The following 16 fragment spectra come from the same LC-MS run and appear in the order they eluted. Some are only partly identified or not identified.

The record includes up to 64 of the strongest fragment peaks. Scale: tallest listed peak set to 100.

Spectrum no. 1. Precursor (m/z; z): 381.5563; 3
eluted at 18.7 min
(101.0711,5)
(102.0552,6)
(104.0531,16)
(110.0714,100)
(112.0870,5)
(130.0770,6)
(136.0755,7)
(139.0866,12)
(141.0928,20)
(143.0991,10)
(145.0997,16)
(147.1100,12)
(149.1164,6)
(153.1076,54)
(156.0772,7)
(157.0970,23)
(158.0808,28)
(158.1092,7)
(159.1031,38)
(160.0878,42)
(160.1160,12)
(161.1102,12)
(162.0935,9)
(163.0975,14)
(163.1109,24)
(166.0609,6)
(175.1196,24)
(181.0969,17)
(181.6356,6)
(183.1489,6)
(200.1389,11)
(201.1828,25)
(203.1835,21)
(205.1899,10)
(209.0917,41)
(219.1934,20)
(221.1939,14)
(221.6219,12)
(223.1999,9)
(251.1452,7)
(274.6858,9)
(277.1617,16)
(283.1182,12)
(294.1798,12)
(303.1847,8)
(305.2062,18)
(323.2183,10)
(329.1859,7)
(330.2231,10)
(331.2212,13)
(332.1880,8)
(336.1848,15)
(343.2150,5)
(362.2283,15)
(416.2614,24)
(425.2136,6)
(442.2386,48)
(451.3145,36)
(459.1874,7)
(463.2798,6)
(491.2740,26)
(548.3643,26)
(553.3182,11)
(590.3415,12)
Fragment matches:
  175.1196 y1+ +R
  416.2614 y3+ +LQ
  553.3182 y4+ +H
  277.1617 y4++
  362.2283 b1+ +(itraq8)-G
  491.2740 b2+ +E
  590.3415 b3+ +V
  463.2798 a2+
  101.0711 Q immonium
  102.0552 E immonium
  110.0714 H immonium
  112.0870 R-NH3 immonium
Best candidate: (itraq8)-GEVHLQR (low, 45%); alternatively none of these (low, 55%)
Precursor neutral mass: 1141.647 Da

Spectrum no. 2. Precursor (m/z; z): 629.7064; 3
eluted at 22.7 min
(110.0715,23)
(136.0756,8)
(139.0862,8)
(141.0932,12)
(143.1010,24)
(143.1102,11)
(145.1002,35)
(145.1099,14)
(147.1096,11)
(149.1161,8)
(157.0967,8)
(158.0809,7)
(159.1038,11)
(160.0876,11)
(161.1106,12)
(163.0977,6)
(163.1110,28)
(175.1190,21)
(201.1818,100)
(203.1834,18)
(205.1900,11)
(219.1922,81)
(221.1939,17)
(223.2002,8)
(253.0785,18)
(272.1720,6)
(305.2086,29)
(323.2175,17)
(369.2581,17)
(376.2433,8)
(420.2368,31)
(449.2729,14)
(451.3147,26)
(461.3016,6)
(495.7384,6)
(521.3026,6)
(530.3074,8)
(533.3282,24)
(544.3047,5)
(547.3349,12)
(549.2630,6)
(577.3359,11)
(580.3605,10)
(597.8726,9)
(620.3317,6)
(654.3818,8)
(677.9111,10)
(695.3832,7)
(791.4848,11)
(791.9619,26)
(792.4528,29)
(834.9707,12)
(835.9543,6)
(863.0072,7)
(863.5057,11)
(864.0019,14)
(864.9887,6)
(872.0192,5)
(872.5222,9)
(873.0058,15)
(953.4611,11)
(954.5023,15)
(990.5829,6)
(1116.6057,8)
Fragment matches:
  451.3147 y1+ +K(itraq8)
  580.3605 y2+ +E
  695.3832 y3+ +D
  990.5829 y6+ +PVV
  369.2581 b1++ +(itraq8)-K(itraq8)
  449.2729 b2++ +C(cam)
  547.3349 b4++ +PV
  654.3818 b6++ +VD
  305.2086 cleaved tag
Best candidate: (itraq8)-K(itraq8)C(cam)PVVDEK(itraq8) (fairly high, 85%); alternatively none of these (very low, 15%)
Formula: C62[13C]21H143N20[15N]3O23S | Backbone bonds with an ion: 6 of 7 | Precursor neutral mass: 1886.097 Da | Specificity: one end was not made by the enzyme | Stretches of unproven order: P3-V4

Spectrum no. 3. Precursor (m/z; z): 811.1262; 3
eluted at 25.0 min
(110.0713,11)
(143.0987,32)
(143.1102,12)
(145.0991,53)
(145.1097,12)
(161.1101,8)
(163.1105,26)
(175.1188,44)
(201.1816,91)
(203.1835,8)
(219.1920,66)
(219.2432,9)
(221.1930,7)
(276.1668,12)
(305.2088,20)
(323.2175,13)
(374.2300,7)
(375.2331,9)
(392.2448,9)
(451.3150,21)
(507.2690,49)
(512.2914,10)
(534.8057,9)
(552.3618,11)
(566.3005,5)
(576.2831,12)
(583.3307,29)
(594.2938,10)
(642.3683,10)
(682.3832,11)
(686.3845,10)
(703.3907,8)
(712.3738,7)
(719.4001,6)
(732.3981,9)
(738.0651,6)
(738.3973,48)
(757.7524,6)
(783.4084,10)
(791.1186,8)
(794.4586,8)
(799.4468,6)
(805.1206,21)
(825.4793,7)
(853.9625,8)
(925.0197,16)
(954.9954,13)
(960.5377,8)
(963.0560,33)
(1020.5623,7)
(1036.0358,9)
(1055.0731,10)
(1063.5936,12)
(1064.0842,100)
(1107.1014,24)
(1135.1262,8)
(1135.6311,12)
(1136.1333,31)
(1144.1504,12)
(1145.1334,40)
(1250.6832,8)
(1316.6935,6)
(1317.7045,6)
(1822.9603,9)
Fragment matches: none
Best candidate: not identified
Precursor neutral mass: 2430.357 Da

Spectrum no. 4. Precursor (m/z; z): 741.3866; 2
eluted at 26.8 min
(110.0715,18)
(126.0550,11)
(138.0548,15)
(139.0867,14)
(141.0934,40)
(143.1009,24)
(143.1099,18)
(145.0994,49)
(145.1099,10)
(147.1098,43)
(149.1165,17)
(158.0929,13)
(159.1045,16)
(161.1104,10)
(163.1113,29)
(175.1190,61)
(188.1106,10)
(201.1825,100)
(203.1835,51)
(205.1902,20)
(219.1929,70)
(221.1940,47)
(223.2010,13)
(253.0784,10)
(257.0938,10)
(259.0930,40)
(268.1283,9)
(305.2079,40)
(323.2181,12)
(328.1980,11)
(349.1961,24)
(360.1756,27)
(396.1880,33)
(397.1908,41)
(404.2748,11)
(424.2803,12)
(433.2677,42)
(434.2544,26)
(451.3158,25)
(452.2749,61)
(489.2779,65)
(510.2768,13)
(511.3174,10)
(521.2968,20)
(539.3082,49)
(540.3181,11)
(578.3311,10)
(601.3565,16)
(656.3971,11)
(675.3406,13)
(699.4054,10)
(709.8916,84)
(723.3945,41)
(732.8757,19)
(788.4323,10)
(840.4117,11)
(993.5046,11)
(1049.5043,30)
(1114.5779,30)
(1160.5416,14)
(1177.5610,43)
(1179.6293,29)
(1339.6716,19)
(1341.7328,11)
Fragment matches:
  175.1190 y1+ +R
  489.2779 y4+ +SNL
  675.3406 y6+ +AD
  788.4323 y7+ +L
  1049.5043 y9+ +TC(cam)
  433.2677 b1+ +(itraq8)-Q
  993.5046 b6+
  158.0929 y1-NH3+
  1177.5610 b8-NH3+
  732.8757 precursor-NH3++
Best candidate: (itraq8)-QTC(cam)LADSNLR (high, 99%)
Formula: C53[13C]7H104N19[15N]O21S | Backbone bonds with an ion: 5 of 9 | Precursor neutral mass: 1480.759 Da | Specificity: one end was not made by the enzyme | Stretches of unproven order: T2-C3, A5-D6, S7-L9

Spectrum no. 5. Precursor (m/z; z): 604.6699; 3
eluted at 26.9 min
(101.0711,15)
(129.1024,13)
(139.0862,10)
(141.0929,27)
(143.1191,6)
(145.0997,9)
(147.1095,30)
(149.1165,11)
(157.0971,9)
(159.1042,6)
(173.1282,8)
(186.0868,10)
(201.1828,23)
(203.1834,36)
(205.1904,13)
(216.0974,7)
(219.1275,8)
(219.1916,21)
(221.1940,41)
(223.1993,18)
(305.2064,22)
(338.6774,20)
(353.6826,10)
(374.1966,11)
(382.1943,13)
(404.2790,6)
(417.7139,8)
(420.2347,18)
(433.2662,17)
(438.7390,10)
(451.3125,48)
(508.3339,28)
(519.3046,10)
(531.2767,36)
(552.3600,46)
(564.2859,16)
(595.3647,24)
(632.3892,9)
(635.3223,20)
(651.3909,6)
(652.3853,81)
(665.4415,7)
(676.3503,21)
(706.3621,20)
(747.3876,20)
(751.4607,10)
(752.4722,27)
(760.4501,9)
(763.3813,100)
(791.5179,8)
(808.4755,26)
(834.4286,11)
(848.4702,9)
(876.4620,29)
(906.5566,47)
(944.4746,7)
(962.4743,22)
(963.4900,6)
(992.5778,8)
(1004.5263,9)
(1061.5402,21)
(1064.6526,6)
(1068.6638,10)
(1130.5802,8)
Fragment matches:
  451.3125 y1+ +K(itraq8)
  508.3339 y2+ +G
  595.3647 y3+ +S
  652.3853 y4+ +G
  808.4755 y6+ +GV
  564.2859 b3+ +(itraq8)-SGD
  635.3223 b4+ +A
  706.3621 b5+ +A
  763.3813 b6+ +G
  876.4620 b7+ +L
  1004.5263 b8+ +Q
  1061.5402 b9+ +G
  848.4702 a7+
  101.0711 Q immonium
  305.2064 cleaved tag
Best candidate: (itraq8)-SGDAAGLQGVGSGK(itraq8) (high, 99%)
Formula: C62[13C]14H130N22[15N]2O26 | Backbone bonds with an ion: 11 of 13 | Precursor neutral mass: 1810.988 Da | Specificity: one end was not made by the enzyme | Stretches of unproven order: S1-D3

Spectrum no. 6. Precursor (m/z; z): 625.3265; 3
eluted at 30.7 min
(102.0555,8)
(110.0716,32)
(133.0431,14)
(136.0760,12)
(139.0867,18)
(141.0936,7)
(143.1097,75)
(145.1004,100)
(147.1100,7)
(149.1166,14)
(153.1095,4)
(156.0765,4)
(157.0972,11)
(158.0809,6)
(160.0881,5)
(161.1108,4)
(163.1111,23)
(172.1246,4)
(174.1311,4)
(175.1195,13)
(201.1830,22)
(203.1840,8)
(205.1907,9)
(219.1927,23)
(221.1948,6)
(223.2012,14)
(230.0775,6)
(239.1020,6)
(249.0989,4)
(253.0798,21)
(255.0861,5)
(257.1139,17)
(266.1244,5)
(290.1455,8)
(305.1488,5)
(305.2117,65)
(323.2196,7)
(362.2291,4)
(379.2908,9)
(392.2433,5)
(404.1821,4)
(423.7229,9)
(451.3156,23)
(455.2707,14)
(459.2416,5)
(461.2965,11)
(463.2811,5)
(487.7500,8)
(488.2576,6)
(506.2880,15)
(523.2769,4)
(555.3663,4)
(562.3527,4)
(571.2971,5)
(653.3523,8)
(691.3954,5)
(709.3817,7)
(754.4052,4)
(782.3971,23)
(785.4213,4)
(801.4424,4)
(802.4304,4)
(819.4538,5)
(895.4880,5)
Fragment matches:
  451.3156 y1+ +K(itraq8)
  691.3954 y3+ +Q(-nh3)E
  819.4538 y4+ +Q
  392.2433 b1+ +(itraq8)-S
  506.2880 b2+ +N
  653.3523 b3+ +F
  782.3971 b4+ +E
  895.4880 b5+ +L
  562.3527 y2-H2O+
  801.4424 y4-H2O+
  802.4304 y4-NH3+
  754.4052 a4+
  102.0555 E immonium
  133.0431 C(cam) immonium
  305.2117 cleaved tag
Best candidate: (itraq8)-SNFELC(cam)QQ(-nh3)EK(itraq8) (very low, 20%); alternatively (itraq8)-SNFELC(cam)Q(-nh3)QEK(itraq8) (very low, 20%); alternatively none of these (low, 60%)
Same sequence; the site is what is uncertain.
Precursor neutral mass: 1872.958 Da

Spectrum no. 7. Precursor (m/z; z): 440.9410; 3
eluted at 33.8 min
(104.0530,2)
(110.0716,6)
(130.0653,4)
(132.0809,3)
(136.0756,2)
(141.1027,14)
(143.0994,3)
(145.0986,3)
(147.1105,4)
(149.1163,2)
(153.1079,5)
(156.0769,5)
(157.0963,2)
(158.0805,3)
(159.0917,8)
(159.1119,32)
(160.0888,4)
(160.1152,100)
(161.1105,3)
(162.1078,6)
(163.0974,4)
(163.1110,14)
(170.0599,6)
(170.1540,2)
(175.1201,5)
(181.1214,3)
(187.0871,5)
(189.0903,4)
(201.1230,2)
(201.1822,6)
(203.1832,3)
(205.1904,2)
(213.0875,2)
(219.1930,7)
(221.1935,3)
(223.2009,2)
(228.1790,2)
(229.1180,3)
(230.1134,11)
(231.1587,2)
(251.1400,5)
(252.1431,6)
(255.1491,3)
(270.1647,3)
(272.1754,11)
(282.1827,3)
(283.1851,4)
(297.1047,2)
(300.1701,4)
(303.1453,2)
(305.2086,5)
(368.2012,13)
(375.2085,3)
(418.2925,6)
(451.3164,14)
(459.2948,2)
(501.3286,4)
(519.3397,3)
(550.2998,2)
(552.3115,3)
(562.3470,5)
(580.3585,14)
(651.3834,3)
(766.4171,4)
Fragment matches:
  175.1201 y1+ +R
  550.2998 y4+ +FVE
  231.1587 b1++ +(itraq8)-R
  459.2948 b5++
Best candidate: (itraq8)-RVPIFVER picked at isotope +1 (very low, 35%); alternatively none of these (medium, 65%)
Precursor neutral mass: 1319.801 Da (M+1 peak)

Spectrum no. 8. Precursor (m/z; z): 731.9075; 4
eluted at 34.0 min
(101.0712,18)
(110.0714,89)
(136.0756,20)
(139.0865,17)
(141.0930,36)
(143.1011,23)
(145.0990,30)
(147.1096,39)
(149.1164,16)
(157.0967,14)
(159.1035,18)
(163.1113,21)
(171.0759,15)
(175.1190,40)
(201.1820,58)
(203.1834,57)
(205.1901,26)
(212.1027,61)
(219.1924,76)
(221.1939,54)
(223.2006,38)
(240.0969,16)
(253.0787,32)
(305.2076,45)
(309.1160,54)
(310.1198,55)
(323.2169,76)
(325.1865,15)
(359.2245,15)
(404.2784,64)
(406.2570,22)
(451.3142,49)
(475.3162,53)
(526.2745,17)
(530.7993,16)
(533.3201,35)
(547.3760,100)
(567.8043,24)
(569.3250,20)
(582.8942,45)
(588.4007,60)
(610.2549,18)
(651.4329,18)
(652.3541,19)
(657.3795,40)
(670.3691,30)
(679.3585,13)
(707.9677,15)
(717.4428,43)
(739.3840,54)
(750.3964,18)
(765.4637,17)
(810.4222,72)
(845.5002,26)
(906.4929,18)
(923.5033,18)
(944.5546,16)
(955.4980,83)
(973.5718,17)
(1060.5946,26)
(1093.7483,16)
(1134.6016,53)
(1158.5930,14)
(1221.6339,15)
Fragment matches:
  451.3142 y1+ +K(itraq8)
  1093.7483 y4+ +PIK(itraq8)
  547.3760 y4++
  582.8942 y5++ +A
  651.4329 y6++ +H
  707.9677 y7++ +L
  657.3795 y12+++
  406.2570 b1+ +(itraq8)-T
  569.3250 b2+ +Y
  670.3691 b3+ +T
  955.4980 b6+ +LGD
  652.3541 b3-H2O+
  110.0714 H immonium
  136.0756 Y immonium
Best candidate: (itraq8)-TYTLGDPNN(deam)NDLHAPIK(itraq8)K(itraq8) (very low, 30%); alternatively (itraq8)-TYTLGDPN(deam)NNDLHAPIK(itraq8)K(itraq8) (very low, 30%); alternatively (itraq8)-TYTLGDPNNN(deam)DLHAPIK(itraq8)K(itraq8) (very low, 25%); alternatively (itraq8)-TYTLGDPNNNDLHAPIK(itraq8)K(itraq8) picked at isotope +1 (very low, 5%)
Precursor neutral mass: 2923.601 Da

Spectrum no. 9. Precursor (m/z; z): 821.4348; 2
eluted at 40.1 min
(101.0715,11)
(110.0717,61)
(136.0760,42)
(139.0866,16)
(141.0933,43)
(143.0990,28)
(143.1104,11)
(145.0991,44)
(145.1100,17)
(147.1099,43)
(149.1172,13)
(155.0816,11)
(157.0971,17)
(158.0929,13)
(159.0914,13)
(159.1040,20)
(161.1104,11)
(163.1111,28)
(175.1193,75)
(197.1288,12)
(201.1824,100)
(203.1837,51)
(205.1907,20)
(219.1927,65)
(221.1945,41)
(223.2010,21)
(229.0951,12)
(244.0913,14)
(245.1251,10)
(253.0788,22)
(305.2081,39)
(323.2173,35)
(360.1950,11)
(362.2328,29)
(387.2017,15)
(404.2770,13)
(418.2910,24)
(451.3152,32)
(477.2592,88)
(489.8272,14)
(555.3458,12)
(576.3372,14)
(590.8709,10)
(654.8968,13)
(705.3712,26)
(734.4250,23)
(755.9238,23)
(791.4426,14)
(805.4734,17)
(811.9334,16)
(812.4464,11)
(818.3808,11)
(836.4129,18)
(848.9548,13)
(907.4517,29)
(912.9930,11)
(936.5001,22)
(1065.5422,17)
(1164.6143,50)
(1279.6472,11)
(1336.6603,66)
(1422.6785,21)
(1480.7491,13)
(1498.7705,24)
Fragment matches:
  175.1193 y1+ +R
  734.4250 y6+
  936.5001 y8+ +MA
  1065.5422 y9+ +E
  1164.6143 y10+ +V
  1279.6472 y11+ +D
  362.2328 b1+ +(itraq8)-G
  477.2592 b2+ +D
  576.3372 b3+ +V
  705.3712 b4+ +E
  836.4129 b5+ +M
  907.4517 b6+ +A
  158.0929 y1-NH3+
  245.1251 y2-NH3+
  811.9334 precursor-H2O++
  360.1950 int PVY
  136.0760 Y immonium
Best candidate: (itraq8)-GDVEMAPVYLSR picked at isotope +1 (high, 99%)
Formula: C65[13C]7H117N18[15N]O22S | Backbone bonds with an ion: 7 of 11 | Precursor neutral mass: 1640.855 Da (M+1 peak) | Stretches of unproven order: P7-S11

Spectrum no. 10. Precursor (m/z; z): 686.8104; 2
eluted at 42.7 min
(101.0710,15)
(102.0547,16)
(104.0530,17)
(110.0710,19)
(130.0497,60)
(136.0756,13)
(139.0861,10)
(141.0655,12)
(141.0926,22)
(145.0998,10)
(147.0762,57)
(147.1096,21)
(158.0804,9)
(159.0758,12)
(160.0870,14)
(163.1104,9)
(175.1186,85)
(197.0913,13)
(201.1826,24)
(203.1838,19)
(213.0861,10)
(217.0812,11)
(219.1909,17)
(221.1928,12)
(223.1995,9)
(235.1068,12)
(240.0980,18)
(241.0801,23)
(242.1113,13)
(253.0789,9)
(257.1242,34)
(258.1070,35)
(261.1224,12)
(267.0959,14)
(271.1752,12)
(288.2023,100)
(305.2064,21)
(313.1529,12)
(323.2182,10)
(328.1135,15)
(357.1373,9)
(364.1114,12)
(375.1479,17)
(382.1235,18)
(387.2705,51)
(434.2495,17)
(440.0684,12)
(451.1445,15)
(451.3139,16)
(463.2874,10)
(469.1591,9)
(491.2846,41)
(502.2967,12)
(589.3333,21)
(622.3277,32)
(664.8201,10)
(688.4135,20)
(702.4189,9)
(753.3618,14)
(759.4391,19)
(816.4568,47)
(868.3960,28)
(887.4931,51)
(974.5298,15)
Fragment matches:
  147.0762 y1+ +Q
  491.2846 b1+ +(itraq8)-W
  622.3277 b2+ +M
  753.3618 b3+ +M
  868.3960 b4+ +D
  130.0497 y1-NH3+
  257.1242 y2-H2O+
  258.1070 y2-NH3+
  463.2874 a1+
  101.0710 Q immonium
  102.0547 E immonium
  104.0530 M immonium
Best candidate: (itraq8)-WMMDTEQQ (fairly high, 95%)
Formula: C51[13C]7H89N14[15N]O19S2 | Backbone bonds with an ion: 5 of 7 | Precursor neutral mass: 1371.606 Da | Specificity: one end was not made by the enzyme | Stretches of unproven order: T5-Q7

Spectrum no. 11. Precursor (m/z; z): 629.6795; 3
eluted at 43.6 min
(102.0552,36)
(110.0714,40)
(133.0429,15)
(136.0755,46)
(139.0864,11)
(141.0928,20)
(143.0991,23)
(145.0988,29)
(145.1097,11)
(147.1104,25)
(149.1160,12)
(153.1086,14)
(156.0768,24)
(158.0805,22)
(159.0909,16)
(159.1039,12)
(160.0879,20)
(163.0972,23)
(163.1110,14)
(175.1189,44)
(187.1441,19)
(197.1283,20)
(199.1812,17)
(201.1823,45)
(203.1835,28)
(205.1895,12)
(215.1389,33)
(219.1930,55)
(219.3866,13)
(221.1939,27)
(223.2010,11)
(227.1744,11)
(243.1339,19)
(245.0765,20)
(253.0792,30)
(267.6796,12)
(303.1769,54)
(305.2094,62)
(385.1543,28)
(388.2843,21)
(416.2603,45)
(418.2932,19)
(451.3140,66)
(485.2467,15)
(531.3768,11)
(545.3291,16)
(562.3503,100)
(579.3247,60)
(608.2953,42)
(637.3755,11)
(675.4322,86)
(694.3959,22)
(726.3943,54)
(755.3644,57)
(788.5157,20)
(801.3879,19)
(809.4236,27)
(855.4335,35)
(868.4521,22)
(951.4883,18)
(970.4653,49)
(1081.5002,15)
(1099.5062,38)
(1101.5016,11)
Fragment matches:
  175.1189 y1+ +R
  303.1769 y3+ +GA
  416.2603 y4+ +I
  579.3247 y5+ +Y
  726.3943 y6+ +F
  855.4335 y7+ +E
  970.4653 y8+ +D
  1099.5062 y9+ +E
  562.3503 b2+ +K(itraq8)E
  675.4322 b3+ +L
  788.5157 b4+ +L
  1081.5002 y9-H2O+
  545.3291 b2-NH3+
  102.0552 E immonium
  136.0755 Y immonium
Best candidate: K(itraq8)ELLEDEFYIGAR (high, 99%)
Formula: C79[13C]7H135N20[15N]O26 | Backbone bonds with an ion: 10 of 12 | Precursor neutral mass: 1886.017 Da | Stretches of unproven order: K1-E2, G11-A12

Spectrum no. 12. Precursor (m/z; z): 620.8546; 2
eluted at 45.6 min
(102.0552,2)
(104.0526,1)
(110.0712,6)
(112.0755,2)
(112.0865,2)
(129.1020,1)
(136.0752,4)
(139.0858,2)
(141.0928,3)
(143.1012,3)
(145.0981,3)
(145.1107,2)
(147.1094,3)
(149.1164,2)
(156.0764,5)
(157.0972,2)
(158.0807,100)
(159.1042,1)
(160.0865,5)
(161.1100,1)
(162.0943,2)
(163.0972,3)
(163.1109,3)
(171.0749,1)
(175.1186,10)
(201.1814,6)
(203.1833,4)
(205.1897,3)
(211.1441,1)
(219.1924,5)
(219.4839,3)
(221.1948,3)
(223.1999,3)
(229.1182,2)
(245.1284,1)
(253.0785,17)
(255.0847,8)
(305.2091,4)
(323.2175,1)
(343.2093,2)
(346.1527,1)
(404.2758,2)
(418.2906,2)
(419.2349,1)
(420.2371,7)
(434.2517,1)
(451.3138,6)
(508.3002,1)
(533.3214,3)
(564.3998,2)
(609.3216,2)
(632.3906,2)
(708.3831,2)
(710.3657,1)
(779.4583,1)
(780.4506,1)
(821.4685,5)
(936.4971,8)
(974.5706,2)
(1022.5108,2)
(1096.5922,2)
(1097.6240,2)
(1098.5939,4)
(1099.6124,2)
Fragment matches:
  175.1186 y1+ +R
  609.3216 y5+
  708.3831 y6+ +V
  821.4685 y7+ +L
  420.2371 b1+ +(itraq8)-D
  533.3214 b2+ +L
  632.3906 b3+ +V
  779.4583 b4+ +F
  346.1527 y3-NH3+
  104.0526 M immonium
  112.0865 R-NH3 immonium
  305.2091 cleaved tag
Best candidate: (itraq8)-DLVFVGMR (medium, 65%); alternatively none of these (very low, 35%)
Precursor neutral mass: 1239.695 Da

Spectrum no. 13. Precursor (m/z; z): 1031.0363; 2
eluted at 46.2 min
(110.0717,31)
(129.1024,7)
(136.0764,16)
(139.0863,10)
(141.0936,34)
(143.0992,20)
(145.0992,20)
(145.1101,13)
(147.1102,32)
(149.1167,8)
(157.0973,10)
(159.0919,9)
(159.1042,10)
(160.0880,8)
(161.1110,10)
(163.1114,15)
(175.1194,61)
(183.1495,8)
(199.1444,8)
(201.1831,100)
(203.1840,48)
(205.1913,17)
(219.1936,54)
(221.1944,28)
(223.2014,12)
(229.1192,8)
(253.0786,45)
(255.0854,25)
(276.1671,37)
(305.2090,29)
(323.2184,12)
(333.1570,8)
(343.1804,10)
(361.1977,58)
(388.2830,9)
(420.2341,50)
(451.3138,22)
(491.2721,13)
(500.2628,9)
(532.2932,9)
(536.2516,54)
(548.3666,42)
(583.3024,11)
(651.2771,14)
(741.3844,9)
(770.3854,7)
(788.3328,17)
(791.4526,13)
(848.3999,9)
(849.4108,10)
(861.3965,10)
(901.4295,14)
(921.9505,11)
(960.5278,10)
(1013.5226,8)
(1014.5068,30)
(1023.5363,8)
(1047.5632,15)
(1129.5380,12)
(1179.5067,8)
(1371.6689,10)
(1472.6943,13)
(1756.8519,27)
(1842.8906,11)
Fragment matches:
  175.1194 y1+ +R
  276.1671 y2+ +T
  536.2516 y4+ +ME
  651.2771 y5+ +D
  788.3328 y6+ +H
  901.4295 y7+ +L
  1014.5068 y8+ +I
  1129.5380 y9+ +D
  1371.6689 y11+ +LE
  1047.5632 b6+
  110.0717 H immonium
Best candidate: (itraq8)-KQELEDILHDMETR (medium, 65%); alternatively K(itraq8)QELEDILHDMETR (very low, 30%)
Same sequence; the site is what is uncertain.
Precursor neutral mass: 2060.058 Da

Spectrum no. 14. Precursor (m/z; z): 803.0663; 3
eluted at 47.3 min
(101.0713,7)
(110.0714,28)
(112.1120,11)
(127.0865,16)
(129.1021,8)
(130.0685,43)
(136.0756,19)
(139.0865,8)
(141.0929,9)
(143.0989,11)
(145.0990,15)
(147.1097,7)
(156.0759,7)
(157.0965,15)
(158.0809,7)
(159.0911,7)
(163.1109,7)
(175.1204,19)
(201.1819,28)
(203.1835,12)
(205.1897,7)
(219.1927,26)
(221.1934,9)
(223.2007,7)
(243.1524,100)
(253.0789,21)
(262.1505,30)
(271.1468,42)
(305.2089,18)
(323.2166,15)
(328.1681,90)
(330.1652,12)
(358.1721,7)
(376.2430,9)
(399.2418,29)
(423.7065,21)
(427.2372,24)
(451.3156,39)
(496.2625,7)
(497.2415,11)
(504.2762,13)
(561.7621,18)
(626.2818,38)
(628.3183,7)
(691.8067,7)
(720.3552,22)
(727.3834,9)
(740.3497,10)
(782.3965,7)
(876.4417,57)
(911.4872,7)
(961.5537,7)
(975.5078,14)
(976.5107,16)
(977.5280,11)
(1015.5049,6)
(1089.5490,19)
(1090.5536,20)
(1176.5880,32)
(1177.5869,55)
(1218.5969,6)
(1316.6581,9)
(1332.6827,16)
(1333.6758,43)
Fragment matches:
  451.3156 y1+ +K(itraq8)
  911.4872 y5+
  423.7065 b5++
  497.2415 b6++ +F
  561.7621 b7++ +E
  626.2818 b8++ +E
  691.8067 b9++ +M
  504.2762 y6-NH3++
  110.0714 H immonium
Best candidate: (itraq8)-MSAHDFEEMLNTNMK(itraq8) picked at isotope +1 (medium, 65%); alternatively none of these (very low, 35%)
Precursor neutral mass: 2406.177 Da (M+1 peak)

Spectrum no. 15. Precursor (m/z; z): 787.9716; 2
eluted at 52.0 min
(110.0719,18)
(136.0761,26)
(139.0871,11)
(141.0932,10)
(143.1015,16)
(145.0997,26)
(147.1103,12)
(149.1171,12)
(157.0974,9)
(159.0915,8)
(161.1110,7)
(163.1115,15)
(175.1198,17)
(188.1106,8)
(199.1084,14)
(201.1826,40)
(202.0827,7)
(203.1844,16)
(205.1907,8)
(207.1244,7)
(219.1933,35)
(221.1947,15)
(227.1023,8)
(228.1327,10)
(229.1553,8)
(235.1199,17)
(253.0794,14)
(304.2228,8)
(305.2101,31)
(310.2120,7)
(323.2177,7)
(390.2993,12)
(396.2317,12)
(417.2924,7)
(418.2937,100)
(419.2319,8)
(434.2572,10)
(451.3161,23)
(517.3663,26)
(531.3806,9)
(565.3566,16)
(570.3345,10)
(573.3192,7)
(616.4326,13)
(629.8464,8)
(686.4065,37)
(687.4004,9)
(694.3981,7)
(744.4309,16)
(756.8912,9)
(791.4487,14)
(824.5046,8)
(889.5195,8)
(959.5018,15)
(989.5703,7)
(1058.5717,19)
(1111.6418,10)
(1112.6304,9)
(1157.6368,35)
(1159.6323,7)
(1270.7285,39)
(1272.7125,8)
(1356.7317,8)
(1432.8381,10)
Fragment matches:
  229.1553 y2+ +PL
  573.3192 y5+ +GMR
  686.4065 y6+ +I
  959.5018 y9+ +ASD
  1058.5717 y10+ +V
  1157.6368 y11+ +V
  418.2937 b1+ +(itraq8)-L
  517.3663 b2+ +V
  616.4326 b3+ +V
  889.5195 b6+ +ASD
  390.2993 a1+
Best candidate: (itraq8)-LVVASDIGMRPL (high, 99%)
Formula: C63[13C]7H123N18[15N]O19S | Backbone bonds with an ion: 6 of 11 | Precursor neutral mass: 1573.929 Da | Specificity: one end was not made by the enzyme | Stretches of unproven order: A4-D6, G8-R10, P11-L12

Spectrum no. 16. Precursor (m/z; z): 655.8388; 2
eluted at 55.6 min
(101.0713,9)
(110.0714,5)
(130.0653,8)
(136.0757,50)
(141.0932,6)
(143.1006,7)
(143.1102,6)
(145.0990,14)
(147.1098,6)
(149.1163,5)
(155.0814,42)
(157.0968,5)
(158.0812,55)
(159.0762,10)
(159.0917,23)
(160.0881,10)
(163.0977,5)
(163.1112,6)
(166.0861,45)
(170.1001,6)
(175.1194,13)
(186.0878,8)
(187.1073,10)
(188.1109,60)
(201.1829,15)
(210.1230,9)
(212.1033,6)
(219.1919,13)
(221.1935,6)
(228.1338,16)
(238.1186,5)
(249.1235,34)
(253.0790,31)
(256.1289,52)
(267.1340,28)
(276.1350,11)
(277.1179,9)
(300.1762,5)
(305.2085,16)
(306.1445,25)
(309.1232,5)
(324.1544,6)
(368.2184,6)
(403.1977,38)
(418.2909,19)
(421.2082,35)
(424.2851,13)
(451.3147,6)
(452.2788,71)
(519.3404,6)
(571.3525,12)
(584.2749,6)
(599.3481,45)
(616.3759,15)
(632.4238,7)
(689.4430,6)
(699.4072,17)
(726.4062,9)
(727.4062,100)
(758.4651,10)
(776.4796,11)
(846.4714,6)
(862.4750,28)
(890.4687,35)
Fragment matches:
  166.0861 y1+ +F
  267.1340 y2+ +T
  324.1544 y3+ +G
  421.2082 y4+ +P
  584.2749 y5+ +Y
  452.2788 b1+ +(itraq8)-F
  599.3481 b2+ +F
  727.4062 b3+ +Q
  890.4687 b4+ +Y
  249.1235 y2-H2O+
  306.1445 y3-H2O+
  403.1977 y4-H2O+
  424.2851 a1+
  571.3525 a2+
  699.4072 a3+
  862.4750 a4+
  155.0814 int PG
  159.0762 int GT
  238.1186 int PGT-H2O
  256.1289 int PGT
  276.1350 int FQ
  101.0713 Q immonium
  136.0757 Y immonium
Best candidate: (itraq8)-FFQYPGTF (high, 99%)
Formula: C59[13C]7H87N12[15N]O15 | Backbone bonds with an ion: 7 of 7 | Precursor neutral mass: 1309.663 Da | Specificity: one end was not made by the enzyme | Stretches of unproven order: none

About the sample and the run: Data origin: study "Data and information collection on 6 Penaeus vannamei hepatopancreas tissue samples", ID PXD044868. organism=Penaeus vannamei. Recorded for this sample: material: hepatopancreas; treatment: white spot syndrome virus infection; time: 12 h post infection. The enzyme used for digestion was trypsin. The mass spectrometer was Q Exactive HF.